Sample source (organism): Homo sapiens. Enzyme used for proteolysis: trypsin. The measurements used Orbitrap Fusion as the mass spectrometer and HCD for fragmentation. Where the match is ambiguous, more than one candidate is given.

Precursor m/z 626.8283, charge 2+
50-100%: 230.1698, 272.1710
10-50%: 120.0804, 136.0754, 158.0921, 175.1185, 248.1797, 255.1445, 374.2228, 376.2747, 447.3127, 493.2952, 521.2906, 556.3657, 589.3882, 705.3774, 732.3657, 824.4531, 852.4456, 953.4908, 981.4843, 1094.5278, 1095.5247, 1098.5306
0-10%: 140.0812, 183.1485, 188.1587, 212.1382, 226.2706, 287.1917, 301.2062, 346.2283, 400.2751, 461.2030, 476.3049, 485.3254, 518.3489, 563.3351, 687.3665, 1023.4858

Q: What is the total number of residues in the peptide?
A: It has 9 residues.

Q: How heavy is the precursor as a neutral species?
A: The m/z less the proton mass (1.00728), all multiplied by 2, is 1251.642 Da.

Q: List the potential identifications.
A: [TMT6plex]-GSFPSFEPR - near certain, 99%

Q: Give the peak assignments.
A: 272.1710 (y2); 230.1698 (tag ion); 175.1185 (y1); 120.0804 (imm(F)); 521.2906 (b3); 255.1445 (y2-NH3); 705.3774 (b5); 981.4843 (b7); 374.2228 (b2); 493.2952 (a3); 824.4531 (a6); 852.4456 (b6); 953.4908 (a7); 158.0921 (y1-NH3); 732.3657 (y6); 687.3665 (b5-H2O); 461.2030 (PSFE internal); 287.1917 (b1); 346.2283 (a2)

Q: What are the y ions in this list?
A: y1, y2 and y6.

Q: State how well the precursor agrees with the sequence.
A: theoretical_mz=626.8298; error=-2.4 ppm.

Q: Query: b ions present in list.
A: b1, b2, b3, b5, b6 and b7.